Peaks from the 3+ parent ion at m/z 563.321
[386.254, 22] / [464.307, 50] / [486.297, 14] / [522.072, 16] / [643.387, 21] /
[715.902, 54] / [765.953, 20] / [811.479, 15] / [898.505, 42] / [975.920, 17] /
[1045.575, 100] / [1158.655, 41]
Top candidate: ASVGSKIFSTFVGFLK (prob. 90%)
Calculated mass: 1686.9345 Da | Intensity explained: 66% | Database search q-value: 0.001 | Order not fixed by the main ion series: A1-V3, G4-K6, T10-K16
What each peak is: 643.387 is b7 | 715.902 is y13++ | 811.479 is y7 | 898.505 is y8 | 1045.575 is y9 | 1158.655 is y10

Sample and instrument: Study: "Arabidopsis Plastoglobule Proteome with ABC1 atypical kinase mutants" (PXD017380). Source organism: Arabidopsis thaliana. Sample details: strain: Col-0; time: 2.5 weeks growth; medium: soil, 16 hour photoperiod. Digested with trypsin. The mass spectrometer was Q Exactive.